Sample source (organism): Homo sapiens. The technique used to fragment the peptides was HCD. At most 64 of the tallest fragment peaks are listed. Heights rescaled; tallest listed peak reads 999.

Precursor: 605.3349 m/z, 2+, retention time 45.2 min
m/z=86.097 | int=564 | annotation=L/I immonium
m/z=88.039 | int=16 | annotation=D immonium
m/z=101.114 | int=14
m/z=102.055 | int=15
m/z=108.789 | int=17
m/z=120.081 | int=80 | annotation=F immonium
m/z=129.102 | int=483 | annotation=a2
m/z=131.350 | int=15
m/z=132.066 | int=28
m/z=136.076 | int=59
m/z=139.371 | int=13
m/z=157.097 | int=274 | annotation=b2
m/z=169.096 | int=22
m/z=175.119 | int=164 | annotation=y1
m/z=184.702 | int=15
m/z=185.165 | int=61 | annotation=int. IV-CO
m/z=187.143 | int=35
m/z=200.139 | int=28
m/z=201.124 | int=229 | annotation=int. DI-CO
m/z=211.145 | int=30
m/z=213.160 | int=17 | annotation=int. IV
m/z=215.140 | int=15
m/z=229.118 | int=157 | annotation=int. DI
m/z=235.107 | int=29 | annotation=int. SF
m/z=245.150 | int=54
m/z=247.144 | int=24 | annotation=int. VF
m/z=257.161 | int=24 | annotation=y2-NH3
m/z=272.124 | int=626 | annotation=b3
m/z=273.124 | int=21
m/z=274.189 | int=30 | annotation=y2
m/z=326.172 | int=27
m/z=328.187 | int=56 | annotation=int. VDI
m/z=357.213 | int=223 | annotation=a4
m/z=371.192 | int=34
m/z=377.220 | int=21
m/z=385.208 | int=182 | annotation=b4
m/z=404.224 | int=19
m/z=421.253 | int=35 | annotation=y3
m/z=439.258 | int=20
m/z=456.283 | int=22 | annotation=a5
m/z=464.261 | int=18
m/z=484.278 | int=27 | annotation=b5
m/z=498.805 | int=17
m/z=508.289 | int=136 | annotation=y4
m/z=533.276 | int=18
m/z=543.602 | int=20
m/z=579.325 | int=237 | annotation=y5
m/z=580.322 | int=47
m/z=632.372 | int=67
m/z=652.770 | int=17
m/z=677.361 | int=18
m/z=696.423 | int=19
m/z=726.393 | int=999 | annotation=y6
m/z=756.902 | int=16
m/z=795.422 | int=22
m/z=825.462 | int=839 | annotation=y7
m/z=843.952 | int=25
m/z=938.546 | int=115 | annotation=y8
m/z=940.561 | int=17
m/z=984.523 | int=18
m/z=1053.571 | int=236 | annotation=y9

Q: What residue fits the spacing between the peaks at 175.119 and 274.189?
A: Gap 99.070: valine (V), residue mass 99.068.

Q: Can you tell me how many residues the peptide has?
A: Peptide length = 11 residues.

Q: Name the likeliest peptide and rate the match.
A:
  GVDIVFASFVR	very high

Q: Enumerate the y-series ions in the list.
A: y1, y2, y3, y4, y5, y6, y7, y8 and y9.